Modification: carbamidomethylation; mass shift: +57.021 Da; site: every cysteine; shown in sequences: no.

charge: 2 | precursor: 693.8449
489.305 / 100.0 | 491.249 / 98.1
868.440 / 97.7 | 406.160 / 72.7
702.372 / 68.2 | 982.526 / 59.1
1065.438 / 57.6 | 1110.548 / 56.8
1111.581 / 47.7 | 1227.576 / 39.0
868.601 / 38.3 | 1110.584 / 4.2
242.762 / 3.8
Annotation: 406.160 is b3+ | 489.305 is y4+ | 868.440 is y7+ | 1110.584 is y9+
Top hit: FEEIYTDLQTK
Conf.: 90%
Modified residues: none | Formula: C63H95N13O22 | Monoisotopic mass: 1385.6715 Da | Error: +2.7 ppm | Bond coverage: 4 of 10 | Measured neutral mass: 1385.675 Da

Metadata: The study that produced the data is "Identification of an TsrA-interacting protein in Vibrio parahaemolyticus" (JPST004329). For digestion, trypsin was used.